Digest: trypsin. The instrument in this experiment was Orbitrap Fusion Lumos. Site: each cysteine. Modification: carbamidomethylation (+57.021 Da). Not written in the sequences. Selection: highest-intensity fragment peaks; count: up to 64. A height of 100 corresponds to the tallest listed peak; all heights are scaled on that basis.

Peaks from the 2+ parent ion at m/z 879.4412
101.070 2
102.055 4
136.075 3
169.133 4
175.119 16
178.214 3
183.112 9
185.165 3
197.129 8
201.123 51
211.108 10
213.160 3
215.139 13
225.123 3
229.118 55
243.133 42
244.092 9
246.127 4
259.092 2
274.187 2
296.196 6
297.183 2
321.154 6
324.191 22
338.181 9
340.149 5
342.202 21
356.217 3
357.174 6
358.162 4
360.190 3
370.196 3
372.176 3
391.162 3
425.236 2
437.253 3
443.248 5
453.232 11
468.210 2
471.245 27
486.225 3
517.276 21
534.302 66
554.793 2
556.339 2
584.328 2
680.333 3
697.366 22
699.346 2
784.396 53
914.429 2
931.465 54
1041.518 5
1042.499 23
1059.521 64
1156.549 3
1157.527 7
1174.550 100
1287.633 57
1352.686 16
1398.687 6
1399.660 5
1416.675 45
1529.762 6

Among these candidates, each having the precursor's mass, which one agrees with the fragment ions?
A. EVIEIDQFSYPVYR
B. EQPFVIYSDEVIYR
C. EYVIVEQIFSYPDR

Answer: A
A count of matched b and y ions gives 16 for A, 2 for B and 1 for C.

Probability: 99%
Annotation: Imm-Q = 101.07, a1 = 102.06, Imm-Y = 136.08, internal-PV-CO = 169.13, y1 = 175.12, internal-VI-CO = 185.17, internal-PV = 197.13, a2 = 201.12, b2-H2O = 211.11, internal-VI = 213.16, internal-IE-CO = 215.14, internal-IE-H2O = 225.12, b2 = 229.12, internal-IE = 243.13, internal-DQ = 244.09, y2-NH3 = 321.15, b3-H2O = 324.19, y2 = 338.18, internal-EID-H2O = 340.15, b3 = 342.20, internal-IEI = 356.22, internal-IDQ = 357.17, internal-EID = 358.16, internal-YPV = 360.19, internal-DQF = 391.16, y3 = 437.25, a4 = 443.25, b4-H2O = 453.23, b4 = 471.25, y4-NH3 = 517.28, y4 = 534.30, b5 = 584.33, y5-NH3 = 680.33, y5 = 697.37, y6 = 784.40, y7 = 931.47, y8-H2O = 1041.52, y8-NH3 = 1042.50, y8 = 1059.52, y9-H2O = 1156.55, y9-NH3 = 1157.53, y9 = 1174.55, y10 = 1287.63, y11-NH3 = 1399.66, y11 = 1416.68, y12 = 1529.76